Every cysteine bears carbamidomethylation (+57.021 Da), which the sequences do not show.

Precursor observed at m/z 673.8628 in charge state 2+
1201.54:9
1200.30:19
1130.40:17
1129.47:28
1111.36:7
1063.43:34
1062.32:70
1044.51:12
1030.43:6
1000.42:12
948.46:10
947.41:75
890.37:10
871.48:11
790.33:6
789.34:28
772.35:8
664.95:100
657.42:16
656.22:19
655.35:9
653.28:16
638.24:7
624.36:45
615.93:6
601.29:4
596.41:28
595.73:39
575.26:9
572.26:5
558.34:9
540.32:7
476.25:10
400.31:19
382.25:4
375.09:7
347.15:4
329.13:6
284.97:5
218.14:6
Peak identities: 218.14 y2; 347.15 y3; 476.25 y4; 575.26 y5; 789.34 y7; 890.37 y8; 947.41 y9; 1062.32 y10; 595.73 y11^2+; 624.36 y12^2+; 284.97 b3; 400.31 b4; 558.34 b6; 871.48 b9; 1000.42 b10; 1129.47 b11; 1200.30 b12; 329.13 y3-H2O; 1044.51 y10-H2O; 382.25 b4-H2O; 540.32 b6-H2O; 653.28 b7-H2O; 1111.36 b11-H2O; 664.95 precursor-H2O^2+; 790.33 y7 iso1; 948.46 y9 iso1; 1063.43 y10 iso1; 1130.40 b11 iso1
Candidate peptides:
1) VGKDGTITVEEAK 0.99
Elemental formula: C57H99N15O22
Theoretical neutral mass: 1345.7089 Da
Precursor mass error: +1.6 ppm
Bonds covered: 11 of 12

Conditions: organism=Akkermansia muciniphila ATCC BAA-835. The protease used was trypsin. MS/MS on LTQ Orbitrap, fragmentation by CID. Expect fragment mass errors of up to 0.5 m/z.